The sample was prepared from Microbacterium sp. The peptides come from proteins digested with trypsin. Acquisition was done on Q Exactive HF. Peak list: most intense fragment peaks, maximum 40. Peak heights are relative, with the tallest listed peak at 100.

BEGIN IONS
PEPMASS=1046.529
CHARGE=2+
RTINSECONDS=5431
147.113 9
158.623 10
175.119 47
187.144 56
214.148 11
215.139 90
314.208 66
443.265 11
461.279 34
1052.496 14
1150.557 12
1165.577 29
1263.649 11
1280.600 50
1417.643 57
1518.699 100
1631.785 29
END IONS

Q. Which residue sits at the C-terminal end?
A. R (arginine).

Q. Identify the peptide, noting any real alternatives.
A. TIVFITHDLNEAMFLGDR (confidence 99%)

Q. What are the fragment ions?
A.
y1+	175.119
y9+	1052.496
y10+	1165.577
y11+	1280.600
y12+	1417.643
y13+	1518.699
y14+	1631.785
b2+	215.139
b3+	314.208
b4+	461.279
b4-H2O+	443.265
a2+	187.144

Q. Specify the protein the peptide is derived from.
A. Glycine/betaine ABC transporter ATP-binding protein (MTE01_18140, A0A4Y3QLQ9, Microbacterium testaceum), residues 230 to 247 (shared; other genes: 5).